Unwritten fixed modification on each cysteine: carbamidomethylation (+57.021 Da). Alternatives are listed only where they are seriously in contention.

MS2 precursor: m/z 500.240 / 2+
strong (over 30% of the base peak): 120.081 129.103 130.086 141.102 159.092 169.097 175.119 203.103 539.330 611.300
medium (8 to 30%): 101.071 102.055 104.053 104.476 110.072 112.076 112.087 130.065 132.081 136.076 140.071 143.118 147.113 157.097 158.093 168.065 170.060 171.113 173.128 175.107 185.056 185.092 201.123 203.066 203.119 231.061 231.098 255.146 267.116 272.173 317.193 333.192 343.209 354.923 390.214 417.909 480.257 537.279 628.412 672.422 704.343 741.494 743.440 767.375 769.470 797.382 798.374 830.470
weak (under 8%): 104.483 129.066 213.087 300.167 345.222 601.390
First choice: TTWMYAAR
Certainty: confident
Chemical formula: C45H66N12O12S
Intensity explained: 32%
Bonds covered: 5 of 7
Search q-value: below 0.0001
Protein: Dienelactone hydrolase family protein (L490_3069, A0ABR4RBQ3)
Position in protein: 145-152
Species: Bordetella bronchiseptica
Annotation: 104.053 -> M immonium, 112.087 -> R-NH3 immonium, 136.076 -> Y immonium, 158.093 -> y1-NH3+, 159.092 -> W immonium, 175.107 -> a2+, 175.119 -> y1+, 185.092 -> b2-H2O+, 203.103 -> b2+, 300.167 -> y3-NH3+, 317.193 -> y3+, 480.257 -> y4+, 611.300 -> y5+, 797.382 -> y6+
Likely co-fragmented peptide: APSDALVAVR, 2+, precursor 499.79. Ions: 169.097 -> b2+, 345.222 -> y3+, 628.412 -> y6+, 743.440 -> y7+, 830.470 -> y8+

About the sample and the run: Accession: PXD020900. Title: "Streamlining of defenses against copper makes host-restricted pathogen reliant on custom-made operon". The sample was sourced from Bordetella bronchiseptica. Enzyme used for proteolysis: trypsin. Recorded on Q Exactive.